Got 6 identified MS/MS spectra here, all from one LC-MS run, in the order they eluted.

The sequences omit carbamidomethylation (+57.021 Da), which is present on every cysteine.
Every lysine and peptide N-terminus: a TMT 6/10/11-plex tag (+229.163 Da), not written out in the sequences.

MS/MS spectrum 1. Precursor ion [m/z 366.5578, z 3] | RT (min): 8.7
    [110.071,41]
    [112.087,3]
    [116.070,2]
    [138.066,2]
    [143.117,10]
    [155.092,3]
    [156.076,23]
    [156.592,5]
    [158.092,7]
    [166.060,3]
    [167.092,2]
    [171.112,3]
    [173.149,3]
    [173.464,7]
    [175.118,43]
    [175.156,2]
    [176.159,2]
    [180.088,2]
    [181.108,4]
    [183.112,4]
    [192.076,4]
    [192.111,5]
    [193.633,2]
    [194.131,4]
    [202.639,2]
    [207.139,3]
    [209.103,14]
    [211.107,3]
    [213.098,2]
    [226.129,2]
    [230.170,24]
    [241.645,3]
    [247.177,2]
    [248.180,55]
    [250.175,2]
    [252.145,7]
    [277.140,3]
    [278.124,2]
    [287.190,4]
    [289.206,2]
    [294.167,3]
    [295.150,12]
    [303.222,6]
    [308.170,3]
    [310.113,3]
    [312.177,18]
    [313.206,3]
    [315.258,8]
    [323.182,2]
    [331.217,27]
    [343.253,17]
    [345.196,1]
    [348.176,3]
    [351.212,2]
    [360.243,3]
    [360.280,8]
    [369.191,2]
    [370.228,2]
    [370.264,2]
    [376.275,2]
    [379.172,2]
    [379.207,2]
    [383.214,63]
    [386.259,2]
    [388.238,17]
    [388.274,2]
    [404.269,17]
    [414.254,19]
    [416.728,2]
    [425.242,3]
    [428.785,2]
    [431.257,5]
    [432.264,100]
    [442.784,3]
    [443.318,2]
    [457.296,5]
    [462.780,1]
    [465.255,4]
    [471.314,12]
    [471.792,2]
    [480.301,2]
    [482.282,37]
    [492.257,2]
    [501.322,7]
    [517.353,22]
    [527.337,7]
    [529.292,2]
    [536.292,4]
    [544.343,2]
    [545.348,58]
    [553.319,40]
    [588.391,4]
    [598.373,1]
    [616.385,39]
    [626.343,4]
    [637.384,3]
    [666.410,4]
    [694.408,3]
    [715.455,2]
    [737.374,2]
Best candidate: TTIAVAHR, confident
Elemental formula: C45[13C]4H85N14[15N]O13
Error: -3.6 ppm
Bond coverage: 7 of 7
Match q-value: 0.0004
Organism: Chaetomium thermophilum
Order not fixed by the main ion series: none
Peak annotations:
imm(H) 110.071
imm(R-NH3) 112.087
internal AV-CO 143.117
y2^2 156.592
y1-NH3 158.092
internal AV 171.112
y1 175.118
internal AH-CO 181.108
y3^2 192.111
internal AH 209.103
intact tag 230.170
y4^2 241.645
y2-H2O 294.167
y2-NH3 295.150
a1 303.222
internal VAH 308.170
y2 312.177
b1 331.217
internal AVAH 379.207
y3 383.214
a2 404.269
b2-H2O 414.254
b2 432.264
y4-NH3 465.255
y4 482.282
a3 517.353
b3-H2O 527.337
y5-NH3 536.292
b3 545.348
y5 553.319
a4 588.391
b4-H2O 598.373
b4 616.385
b5 715.455

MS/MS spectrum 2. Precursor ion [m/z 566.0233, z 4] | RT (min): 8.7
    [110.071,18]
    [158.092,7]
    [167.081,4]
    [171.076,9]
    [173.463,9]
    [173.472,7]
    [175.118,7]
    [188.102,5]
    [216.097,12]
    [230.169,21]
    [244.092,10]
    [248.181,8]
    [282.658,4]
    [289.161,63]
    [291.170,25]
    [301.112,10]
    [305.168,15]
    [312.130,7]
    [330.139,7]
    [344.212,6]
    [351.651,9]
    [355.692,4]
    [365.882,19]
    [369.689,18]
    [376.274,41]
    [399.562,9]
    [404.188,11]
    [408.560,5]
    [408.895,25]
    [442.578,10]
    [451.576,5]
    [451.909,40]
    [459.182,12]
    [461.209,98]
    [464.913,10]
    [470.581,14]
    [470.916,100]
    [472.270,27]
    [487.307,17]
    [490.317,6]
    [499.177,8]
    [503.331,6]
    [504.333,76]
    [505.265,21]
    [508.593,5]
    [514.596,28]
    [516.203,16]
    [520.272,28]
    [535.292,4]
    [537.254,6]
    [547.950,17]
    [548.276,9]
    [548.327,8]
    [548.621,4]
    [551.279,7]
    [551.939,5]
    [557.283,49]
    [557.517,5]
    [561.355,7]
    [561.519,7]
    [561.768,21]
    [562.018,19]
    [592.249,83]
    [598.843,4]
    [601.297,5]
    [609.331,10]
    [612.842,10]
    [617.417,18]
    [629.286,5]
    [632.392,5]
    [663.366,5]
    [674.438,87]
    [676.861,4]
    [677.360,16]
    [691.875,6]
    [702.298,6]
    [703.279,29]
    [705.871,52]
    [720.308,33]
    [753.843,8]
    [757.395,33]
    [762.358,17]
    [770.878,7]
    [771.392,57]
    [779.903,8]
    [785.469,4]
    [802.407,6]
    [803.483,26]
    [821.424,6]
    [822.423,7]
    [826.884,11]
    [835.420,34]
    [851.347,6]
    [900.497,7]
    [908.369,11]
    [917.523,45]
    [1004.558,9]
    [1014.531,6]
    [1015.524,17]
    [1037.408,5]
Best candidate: NQHEKEEGMQMGDGGR, confident
Elemental formula: C85[13C]8H151N27[15N]2O32S2
Error: -4.0 ppm
Bond coverage: 14 of 15
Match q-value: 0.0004
Organism: Chaetomium thermophilum
Order not fixed by the main ion series: none
Peak annotations:
imm(H) 110.071
y1-NH3 158.092
y1 175.118
intact tag 230.169
y3 289.161
b3^2 305.168
b1 344.212
y7-H2O^2 351.651
b5^3 365.882
b4^2 369.689
y4 404.188
b6^3 408.895
b7^3 451.909
y5 461.209
b8^3 470.916
b2 472.270
internal EK 487.307
b9^3 514.596
b10^3 557.283
prec-H2O^4 561.519
prec-NH3^4 561.768
prec-NH3^4 isotope 562.018
y6 592.249
b3 609.331
b6^2 612.842
b7^2 677.360
y7-H2O 702.298
y7-NH3 703.279
b8^2 705.871
y7 720.308
y12-NH3^2 753.843
y12^2 762.358
b9^2 771.392
y13^2 826.884
b10^2 835.420
y8 851.347
y9 908.369
y10 1037.408

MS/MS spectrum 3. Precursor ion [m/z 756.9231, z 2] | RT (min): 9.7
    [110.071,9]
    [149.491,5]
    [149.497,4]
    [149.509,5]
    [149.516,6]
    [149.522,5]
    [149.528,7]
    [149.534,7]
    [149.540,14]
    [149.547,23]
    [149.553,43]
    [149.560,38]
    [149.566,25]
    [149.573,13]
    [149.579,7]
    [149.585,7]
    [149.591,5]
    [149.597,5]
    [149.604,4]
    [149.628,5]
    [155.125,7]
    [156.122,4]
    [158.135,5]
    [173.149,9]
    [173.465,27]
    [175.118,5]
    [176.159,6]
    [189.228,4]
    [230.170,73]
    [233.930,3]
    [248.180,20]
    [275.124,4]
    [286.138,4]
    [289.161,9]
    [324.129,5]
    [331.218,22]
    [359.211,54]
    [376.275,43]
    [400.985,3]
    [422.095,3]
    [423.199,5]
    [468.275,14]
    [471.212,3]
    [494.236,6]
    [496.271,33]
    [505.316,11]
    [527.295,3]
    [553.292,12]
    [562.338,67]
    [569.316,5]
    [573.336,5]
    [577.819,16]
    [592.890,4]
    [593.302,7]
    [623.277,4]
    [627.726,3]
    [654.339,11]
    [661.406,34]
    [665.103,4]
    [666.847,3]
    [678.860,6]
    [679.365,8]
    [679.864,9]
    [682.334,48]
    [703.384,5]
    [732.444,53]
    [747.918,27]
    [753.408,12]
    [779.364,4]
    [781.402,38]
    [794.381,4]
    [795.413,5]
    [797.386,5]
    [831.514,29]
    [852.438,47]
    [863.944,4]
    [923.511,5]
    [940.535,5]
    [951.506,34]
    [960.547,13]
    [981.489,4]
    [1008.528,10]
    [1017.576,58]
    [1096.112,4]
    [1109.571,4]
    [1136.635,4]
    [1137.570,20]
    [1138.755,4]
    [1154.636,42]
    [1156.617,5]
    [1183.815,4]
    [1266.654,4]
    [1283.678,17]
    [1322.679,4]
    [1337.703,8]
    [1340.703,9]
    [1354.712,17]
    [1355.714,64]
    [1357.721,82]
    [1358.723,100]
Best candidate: EHGEVAVGEK, confident
Elemental formula: C60[13C]8H111N15[15N]2O21
Error: -2.2 ppm
Bond coverage: 9 of 9
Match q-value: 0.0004
Organism: Chaetomium thermophilum
Order not fixed by the main ion series: none
Peak annotations:
imm(H) 110.071
intact tag 230.170
internal GEV 286.138
internal HGE 324.129
a1 331.218
b1 359.211
y1 376.275
internal HGEV 423.199
a2 468.275
b2 496.271
y2 505.316
b3 553.292
y3 562.338
y9^2 577.819
a4 654.339
y4 661.406
b4 682.334
y5 732.444
prec-H2O^2 747.918
a5 753.408
b5 781.402
y6 831.514
b6 852.438
a7 923.511
b7 951.506
y7 960.547
b8 1008.528
y8 1017.576
a9 1109.571
b9 1137.570
y9 1154.636

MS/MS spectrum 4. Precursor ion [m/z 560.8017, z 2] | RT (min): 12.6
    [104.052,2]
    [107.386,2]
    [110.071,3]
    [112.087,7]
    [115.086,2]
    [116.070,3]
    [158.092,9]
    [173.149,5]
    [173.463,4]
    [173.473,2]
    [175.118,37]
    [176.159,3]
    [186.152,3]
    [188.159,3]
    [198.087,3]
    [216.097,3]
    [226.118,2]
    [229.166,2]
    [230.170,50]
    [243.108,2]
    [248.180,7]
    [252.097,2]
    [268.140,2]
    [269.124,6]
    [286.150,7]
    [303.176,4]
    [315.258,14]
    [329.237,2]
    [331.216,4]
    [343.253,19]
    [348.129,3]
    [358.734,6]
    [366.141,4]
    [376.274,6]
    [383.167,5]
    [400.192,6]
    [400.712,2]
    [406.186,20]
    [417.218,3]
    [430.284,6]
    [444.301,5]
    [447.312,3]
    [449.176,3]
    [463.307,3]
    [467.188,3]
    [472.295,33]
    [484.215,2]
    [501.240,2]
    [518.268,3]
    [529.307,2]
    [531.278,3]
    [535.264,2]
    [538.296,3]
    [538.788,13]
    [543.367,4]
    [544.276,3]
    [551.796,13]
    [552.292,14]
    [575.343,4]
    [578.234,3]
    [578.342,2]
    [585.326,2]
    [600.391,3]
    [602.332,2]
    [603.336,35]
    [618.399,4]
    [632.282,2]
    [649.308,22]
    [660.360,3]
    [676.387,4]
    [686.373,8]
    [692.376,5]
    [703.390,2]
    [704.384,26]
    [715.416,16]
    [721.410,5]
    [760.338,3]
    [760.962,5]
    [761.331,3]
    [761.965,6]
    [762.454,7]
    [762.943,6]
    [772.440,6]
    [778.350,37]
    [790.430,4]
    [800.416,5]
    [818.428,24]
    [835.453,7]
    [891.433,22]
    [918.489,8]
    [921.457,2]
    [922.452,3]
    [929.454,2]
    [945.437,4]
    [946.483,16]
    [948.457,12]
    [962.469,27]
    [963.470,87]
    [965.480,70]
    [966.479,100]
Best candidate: IEMTNQR, confident
Elemental formula: C43[13C]4H82N13[15N]O15S
Error: -1.9 ppm
Bond coverage: 6 of 6
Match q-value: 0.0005
Organism: Chaetomium thermophilum
Order not fixed by the main ion series: none
Peak annotations:
imm(M) 104.052
imm(R-NH3) 112.087
y1-NH3 158.092
y1 175.118
intact tag 230.170
y2-NH3 286.150
y2 303.176
a1 315.258
b1 343.253
y3-NH3 400.192
y3 417.218
a2 444.301
b2 472.295
y4-NH3 501.240
y4 518.268
prec-H2O^2 551.796
prec-NH3^2 552.292
a3 575.343
b3-H2O 585.326
b3 603.336
y5-NH3 632.282
y5 649.308
a4 676.387
b4-H2O 686.373
b4 704.384
y6-H2O 760.338
y6 778.350
a5 790.430
b5-H2O 800.416
b5 818.428
a6 918.489
b6-NH3 929.454
b6 946.483

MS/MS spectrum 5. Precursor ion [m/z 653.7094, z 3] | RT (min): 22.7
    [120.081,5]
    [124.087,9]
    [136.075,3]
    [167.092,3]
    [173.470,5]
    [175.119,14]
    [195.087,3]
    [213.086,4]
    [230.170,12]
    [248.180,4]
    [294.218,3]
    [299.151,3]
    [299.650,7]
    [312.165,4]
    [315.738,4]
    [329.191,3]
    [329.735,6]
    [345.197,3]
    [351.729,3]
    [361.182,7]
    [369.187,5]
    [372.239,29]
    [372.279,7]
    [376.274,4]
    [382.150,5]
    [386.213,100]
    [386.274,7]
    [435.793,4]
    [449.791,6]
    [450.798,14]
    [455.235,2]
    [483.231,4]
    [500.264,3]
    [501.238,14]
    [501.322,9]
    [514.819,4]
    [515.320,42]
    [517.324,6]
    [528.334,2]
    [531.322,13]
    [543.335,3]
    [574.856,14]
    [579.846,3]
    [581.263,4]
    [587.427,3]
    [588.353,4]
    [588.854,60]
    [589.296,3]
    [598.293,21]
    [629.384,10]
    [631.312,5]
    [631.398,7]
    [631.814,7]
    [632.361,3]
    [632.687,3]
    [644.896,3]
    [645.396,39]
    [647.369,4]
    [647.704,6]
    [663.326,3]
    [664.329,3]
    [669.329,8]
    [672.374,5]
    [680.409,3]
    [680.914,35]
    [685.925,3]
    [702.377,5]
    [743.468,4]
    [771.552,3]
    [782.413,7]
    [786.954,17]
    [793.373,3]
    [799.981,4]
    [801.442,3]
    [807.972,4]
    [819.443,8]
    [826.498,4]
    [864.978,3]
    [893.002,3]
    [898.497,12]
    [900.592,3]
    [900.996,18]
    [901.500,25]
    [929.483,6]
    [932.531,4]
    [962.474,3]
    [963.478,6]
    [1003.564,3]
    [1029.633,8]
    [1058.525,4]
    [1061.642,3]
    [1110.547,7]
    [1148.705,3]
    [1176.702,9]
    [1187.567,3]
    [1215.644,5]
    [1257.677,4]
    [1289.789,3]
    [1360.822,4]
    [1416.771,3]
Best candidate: DKPVYPVILDADR, fairly confident
Elemental formula: C84[13C]8H149N19[15N]2O25
Error: -9.1 ppm
Bond coverage: 9 of 12
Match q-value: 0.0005
Organism: Chaetomium thermophilum
Order not fixed by the main ion series: P3-V4, L9-D10, A11-D12
Peak annotations:
imm(Y) 136.075
y1 175.119
intact tag 230.170
b1 345.197
b2^2 351.729
y3 361.182
b4^2 449.791
b5^2 531.322
b6^2 579.846
y5 589.296
b7^2 629.384
prec-H2O^3 647.704
b8^2 685.925
y6 702.377
b10^2 799.981
y7 801.442
y12^2 807.972
b11-H2O^2 826.498
y8 898.497
b5 1061.642
y11 1257.677

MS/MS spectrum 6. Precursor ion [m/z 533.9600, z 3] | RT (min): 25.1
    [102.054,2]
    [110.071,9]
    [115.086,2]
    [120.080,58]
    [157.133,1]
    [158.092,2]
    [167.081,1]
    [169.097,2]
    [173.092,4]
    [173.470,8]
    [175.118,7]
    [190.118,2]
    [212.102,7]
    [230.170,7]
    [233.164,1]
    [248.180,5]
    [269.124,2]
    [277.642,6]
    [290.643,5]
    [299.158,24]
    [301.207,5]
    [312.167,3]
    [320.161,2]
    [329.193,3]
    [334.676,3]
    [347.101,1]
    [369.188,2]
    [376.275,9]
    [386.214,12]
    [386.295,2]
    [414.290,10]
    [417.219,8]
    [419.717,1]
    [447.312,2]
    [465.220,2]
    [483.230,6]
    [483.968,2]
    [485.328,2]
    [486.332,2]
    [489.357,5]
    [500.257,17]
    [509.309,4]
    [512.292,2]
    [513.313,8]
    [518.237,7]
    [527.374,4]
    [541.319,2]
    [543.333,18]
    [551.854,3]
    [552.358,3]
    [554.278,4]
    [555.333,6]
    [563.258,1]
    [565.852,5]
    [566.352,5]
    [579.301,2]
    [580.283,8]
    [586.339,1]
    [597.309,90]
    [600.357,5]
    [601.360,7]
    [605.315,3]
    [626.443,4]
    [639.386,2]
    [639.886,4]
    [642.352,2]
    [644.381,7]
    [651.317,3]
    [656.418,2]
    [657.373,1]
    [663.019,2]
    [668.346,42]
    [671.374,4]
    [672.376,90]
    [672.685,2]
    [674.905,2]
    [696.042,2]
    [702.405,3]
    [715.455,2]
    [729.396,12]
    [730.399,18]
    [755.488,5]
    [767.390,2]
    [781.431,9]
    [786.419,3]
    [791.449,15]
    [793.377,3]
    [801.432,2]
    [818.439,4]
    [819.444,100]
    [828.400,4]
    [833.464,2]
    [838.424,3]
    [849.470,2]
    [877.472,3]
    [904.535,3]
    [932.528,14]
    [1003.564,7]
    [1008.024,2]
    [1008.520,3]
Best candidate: AIEEFIAPNGPGR, confident
Elemental formula: C69[13C]4H115N18[15N]O21
Error: -2.4 ppm
Bond coverage: 11 of 12
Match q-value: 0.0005
Organism: Chaetomium thermophilum
Order not fixed by the main ion series: P11-G12
Peak annotations:
imm(E) 102.054
imm(F) 120.080
y1-NH3 158.092
internal AP 169.097
y1 175.118
internal PN 212.102
intact tag 230.170
internal PNG 269.124
y6-NH3^2 290.643
y6^2 299.158
b1 301.207
y3-NH3 312.167
y3 329.193
y7^2 334.676
y4-NH3 369.188
y4 386.214
a2 386.295
b2 414.290
y5-NH3 483.230
y5 500.257
b3 543.333
y6-NH3 580.283
y6 597.309
a4 644.381
y7-NH3 651.317
y7 668.346
b4 672.376
y8 781.431
a5 791.449
b5-H2O 801.432
b5 819.444
a6 904.535
b6 932.528
b7 1003.564

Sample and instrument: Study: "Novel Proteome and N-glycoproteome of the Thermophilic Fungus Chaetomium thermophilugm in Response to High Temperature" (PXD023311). organism=Thermochaetoides thermophila. Sample details: strain: CGMCC 3.17990; material: mycelium; medium: CCM medium; time: 3 days growth; temperature: 30, 50 and 55 °C mixed in one TMT set; fraction: 2. enzyme=trypsin. MS instrument: Q Exactive Plus | fragmentation: HCD.